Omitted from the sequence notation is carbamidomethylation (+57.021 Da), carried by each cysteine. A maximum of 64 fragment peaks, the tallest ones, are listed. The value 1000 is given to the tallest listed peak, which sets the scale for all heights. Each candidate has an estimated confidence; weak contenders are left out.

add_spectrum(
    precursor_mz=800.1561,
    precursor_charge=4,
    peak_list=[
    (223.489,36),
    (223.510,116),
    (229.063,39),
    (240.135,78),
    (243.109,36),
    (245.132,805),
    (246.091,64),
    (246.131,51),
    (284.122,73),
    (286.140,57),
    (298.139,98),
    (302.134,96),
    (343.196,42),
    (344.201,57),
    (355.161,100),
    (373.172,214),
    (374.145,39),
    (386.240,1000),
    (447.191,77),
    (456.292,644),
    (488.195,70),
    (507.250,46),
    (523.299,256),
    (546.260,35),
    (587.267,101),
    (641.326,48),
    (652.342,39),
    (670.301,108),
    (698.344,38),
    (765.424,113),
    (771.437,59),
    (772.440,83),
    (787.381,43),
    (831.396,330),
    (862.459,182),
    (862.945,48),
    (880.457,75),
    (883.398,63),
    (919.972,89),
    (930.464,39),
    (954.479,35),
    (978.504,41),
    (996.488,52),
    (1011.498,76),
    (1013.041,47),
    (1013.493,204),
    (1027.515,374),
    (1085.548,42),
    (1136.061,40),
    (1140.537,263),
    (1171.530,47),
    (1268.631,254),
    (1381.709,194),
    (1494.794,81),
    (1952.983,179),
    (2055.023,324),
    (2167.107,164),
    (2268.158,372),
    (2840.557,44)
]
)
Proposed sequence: MLVDSLGDVTITNDGATILKEMDIEHPAAK (confidence 0.99)
Mods: none | Formula: C137H229N35O48S2 | Share of listed intensity explained: 69% | Species: Nitrososphaera viennensis | Measured neutral mass: 3196.595 Da | Order taken from the database: M1-L2, D4-S5, L6-D8, G15-T17, P27-K30
Fragment assignments:
  386.240 y4+
  245.132 b2+
  1027.515 y19++
  2268.158 y21+
  831.396 b8+
  1140.537 y10+
  523.299 y5+
  1268.631 y11+
  373.172 internal DSLG
  1013.493 b10-H2O+
  1381.709 y12+
  862.459 y16++
  1952.983 y18+
  2167.107 y20+
  765.424 y7+
  302.134 internal VDS
  919.972 y17++
  1494.794 y13+
  240.135 internal PAA
  1011.498 y9+
  880.457 y8+
  284.122 internal VDS-H2O
  286.140 internal LGD
  344.201 b3+
  1085.548 b21-NH3++
  343.196 internal GATI
  930.464 b9+
  652.342 y6+
  546.260 b5+

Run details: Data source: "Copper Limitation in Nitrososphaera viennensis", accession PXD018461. The sample was sourced from Nitrososphaera viennensis EN76. Experimental condition: strain: EN76; material: cells; treatment: copper limitation (TETA chelator); time: 13 days; extract: TRIzol protein extract. The protease here was trypsin. Recorded on Q Exactive Plus. These are deconvoluted peaks, so an ion of higher charge, the precursor included, can appear at its 1+ m/z.